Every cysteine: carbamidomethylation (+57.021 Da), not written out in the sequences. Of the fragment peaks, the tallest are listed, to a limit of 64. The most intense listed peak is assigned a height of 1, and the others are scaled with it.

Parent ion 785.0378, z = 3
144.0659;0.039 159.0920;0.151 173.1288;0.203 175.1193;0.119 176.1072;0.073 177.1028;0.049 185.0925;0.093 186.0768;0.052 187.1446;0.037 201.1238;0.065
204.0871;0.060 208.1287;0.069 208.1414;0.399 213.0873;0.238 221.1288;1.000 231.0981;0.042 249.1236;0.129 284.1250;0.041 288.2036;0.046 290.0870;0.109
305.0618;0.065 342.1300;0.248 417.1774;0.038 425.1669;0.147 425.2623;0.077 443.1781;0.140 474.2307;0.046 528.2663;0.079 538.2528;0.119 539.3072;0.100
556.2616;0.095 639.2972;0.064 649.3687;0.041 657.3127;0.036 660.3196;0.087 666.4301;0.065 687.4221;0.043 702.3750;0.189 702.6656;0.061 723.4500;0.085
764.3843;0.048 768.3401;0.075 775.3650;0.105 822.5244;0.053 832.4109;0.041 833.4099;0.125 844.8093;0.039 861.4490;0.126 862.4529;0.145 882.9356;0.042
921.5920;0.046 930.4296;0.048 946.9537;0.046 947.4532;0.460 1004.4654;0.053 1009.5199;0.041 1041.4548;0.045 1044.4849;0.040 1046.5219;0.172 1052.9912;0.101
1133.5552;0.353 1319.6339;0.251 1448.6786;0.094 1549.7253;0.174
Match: TFPDETITEWSVNMYNHLR
P(correct): 0.99
Elemental formula: C105H153N27O33S | Intensity explained: 65% | Cleavages seen: 15 of 18 | Source protein: Neuroserpin (Serpini1, O35684) | Species: Mus musculus | Neutral mass: 2352.092 Da | Termini: one end was not made by the enzyme
Peak annotations: 175.12 y(1), 288.20 y(2), 425.26 y(3), 539.31 y(4), 702.38 y(5), 833.41 y(6), 947.45 y(7), 474.23 y(7)^2, 1046.52 y(8), 1133.56 y(9), 1319.63 y(10), 660.32 y(10)^2, 1448.68 y(11), 1549.73 y(12), 775.37 y(12)^2, 946.95 y(15)^2, 1004.47 y(16)^2, 1052.99 y(17)^2, 249.12 b(2), 930.43 y(7)-NH3, 1044.48 y(17)-NH3^2, 221.13 a(2), 185.09 int(PD-CO), 213.09 int(PD), 231.10 int(ET), 342.13 int(PDE), 417.18 int(TEW), 443.18 int(PDET), 556.26 int(PDETI), 657.31 int(PDETIT), 159.09 immonium W

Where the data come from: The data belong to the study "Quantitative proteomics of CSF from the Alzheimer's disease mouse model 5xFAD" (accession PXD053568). Species sampled: Mus musculus. Sample conditions: material: cerebrospinal fluid. Cleavage enzyme: trypsin. MS2 spectra: HCD, acquired on Q Exactive HF.